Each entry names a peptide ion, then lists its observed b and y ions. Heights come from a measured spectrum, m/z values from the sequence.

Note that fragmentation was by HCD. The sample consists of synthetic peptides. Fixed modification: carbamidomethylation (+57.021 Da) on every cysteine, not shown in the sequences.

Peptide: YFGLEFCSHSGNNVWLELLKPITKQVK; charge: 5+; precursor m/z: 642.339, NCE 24
147.11 3 y1
246.18 1 y2
311.14 73 b2
368.16 15 b3
374.24 1 y3
389.93 1 y10³⁺
407.26 5 y7²⁺
432.95 4 y11³⁺
470.64 16 y12³⁺
471.31 10 y8²⁺
481.24 5 b4
527.85 9 y9²⁺
532.67 27 y13³⁺
565.69 4 y14³⁺
584.39 18 y10²⁺
648.92 62 y11²⁺
700.29 12 b12²⁺
705.46 83 y12²⁺
757.31 51 b13²⁺
764.43 7 y20³⁺
798.50 100 y13²⁺
806.85 28 b14²⁺
817.78 5 y21³⁺
848.03 4 y14²⁺
866.80 28 y22³⁺
899.89 4 b15²⁺
909.81 40 y23³⁺

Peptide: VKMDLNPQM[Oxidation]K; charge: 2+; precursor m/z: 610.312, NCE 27
147.11 7 y1
228.17 40 b2
294.15 9 y2
359.21 12 b3
422.21 2 y3
463.74 2 b8²⁺
474.24 9 b4
496.73 2 y8²⁺
519.26 45 y4
537.26 3 b9²⁺
560.78 55 y9²⁺
587.32 8 b5
633.30 19 y5
701.37 13 b6
746.39 16 y6
798.42 3 b7
861.41 26 y7
926.48 5 b8
992.45 100 y8
1073.51 7 b9
1120.55 1 y9

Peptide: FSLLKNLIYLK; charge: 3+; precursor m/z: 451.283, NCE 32
147.11 50 y1
212.13 2 y3²⁺
235.11 31 b2
260.20 35 y2
268.68 1 y4²⁺
348.19 6 b3
352.21 1 b6²⁺
408.75 2 b7²⁺
423.26 66 y3
446.29 32 y7²⁺
461.28 4 b4
502.83 37 y8²⁺
536.34 31 y4
559.37 43 y9²⁺
589.37 3 b5
602.89 100 y10²⁺
649.43 17 y5
703.41 12 b6
763.47 39 y6
816.50 14 b7
891.57 32 y7
929.58 2 b8
1004.65 12 y8

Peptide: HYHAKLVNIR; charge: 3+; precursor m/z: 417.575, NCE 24
175.12 35 y1
288.20 7 y2
301.13 41 b2
319.16 61 b5²⁺
371.75 9 y6²⁺
375.71 67 b6²⁺
402.25 46 y3
407.27 7 y7²⁺
425.24 17 b7²⁺
438.19 19 b3
475.80 44 y8²⁺
501.31 78 y4
509.23 9 b4
557.33 51 y9²⁺
614.40 100 y5
637.32 8 b5
742.49 9 y6
813.53 5 y7

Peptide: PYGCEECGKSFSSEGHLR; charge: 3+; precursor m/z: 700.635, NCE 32
175.12 25 y1
261.12 19 b2
288.20 7 y2
318.14 9 b3
478.18 5 b4
482.28 19 y4
574.30 4 y10²⁺
584.72 9 b10²⁺
607.22 4 b5
611.33 6 y5
682.82 22 y12²⁺
698.36 19 y6
736.26 5 b6
747.34 6 y13²⁺
785.39 41 y7
811.86 8 y14²⁺
891.88 7 y15²⁺
920.39 100 y16²⁺
932.46 32 y8
1001.92 60 y17²⁺
1019.49 60 y9
1147.59 5 y10
1204.61 14 y11
1364.64 7 y12

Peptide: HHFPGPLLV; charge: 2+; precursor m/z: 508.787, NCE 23
118.09 5 y1
231.17 26 y2
275.13 6 b2
288.64 1 b5²⁺
337.16 18 b6²⁺
393.71 100 b7²⁺
422.19 11 b3
441.31 2 y4
450.25 79 b8²⁺
498.33 1 y5
519.25 1 b4
576.27 12 b5
595.38 7 y6
673.32 1 b6
742.45 3 y7
786.40 60 b7
899.49 11 b8

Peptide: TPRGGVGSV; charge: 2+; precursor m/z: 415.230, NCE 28
118.09 60 y1
199.11 2 b2
205.12 54 y2
262.14 7 y3
313.17 2 b7²⁺
355.21 4 b3
356.69 8 b8²⁺
361.21 3 y4
364.71 7 y8²⁺
469.25 9 b5
568.32 57 b6
625.34 95 b7
631.35 5 y7
712.37 100 b8
728.40 9 y8

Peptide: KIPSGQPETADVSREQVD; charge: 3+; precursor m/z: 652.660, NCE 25
134.04 16 y1
233.11 20 y2
242.19 14 b2
354.71 3 b7²⁺
361.17 2 y3
416.71 4 y7²⁺
419.23 9 b8²⁺
469.75 14 b9²⁺
490.21 2 y4
505.27 10 b10²⁺
560.27 4 y10²⁺
562.78 10 b11²⁺
611.35 28 b6
612.32 14 b12²⁺
624.79 3 y11²⁺
646.32 13 y5
655.83 3 b13²⁺
673.32 14 y12²⁺
733.35 38 y6
733.88 8 b14²⁺
798.40 17 b15²⁺
832.42 13 y7
837.45 10 b8
857.90 11 y16²⁺
862.43 100 b16²⁺
911.97 22 b17²⁺
938.49 7 b9
947.44 22 y8
1009.53 3 b10
1018.48 10 y9
1119.53 8 y10
1124.56 10 b11

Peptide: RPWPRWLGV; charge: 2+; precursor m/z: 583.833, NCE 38
118.09 16 y1
175.11 26 y2
347.20 29 b5²⁺
440.24 15 b3
525.29 22 b8²⁺
537.29 18 b4
727.42 63 y6
913.50 27 y7
1010.56 100 y8

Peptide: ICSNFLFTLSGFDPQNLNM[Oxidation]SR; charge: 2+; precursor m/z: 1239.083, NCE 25
175.12 5 y1
262.15 12 y2
274.12 9 b2
409.19 7 y3
523.23 24 y4
622.27 25 b5
636.31 10 y5
735.35 23 b6
750.36 13 y6
882.42 19 b7
975.47 100 y8
983.47 15 b8
1090.49 37 y9
1096.55 12 b9
1183.58 7 b10
1237.56 12 y10
1240.60 8 b11
1294.58 50 y11
1381.62 67 y12
1387.67 9 b12
1494.70 23 y13
1502.70 13 b13
1595.75 34 y14
1742.82 17 y15

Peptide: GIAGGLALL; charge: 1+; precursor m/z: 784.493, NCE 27
171.11 1 b2
242.15 4 b3
245.19 3 y2
299.17 13 b4
316.22 2 y3
356.19 17 b5
429.31 3 y4
469.28 36 b6
486.33 2 y5
540.31 100 b7
543.35 6 y6
614.39 11 y7
653.40 67 b8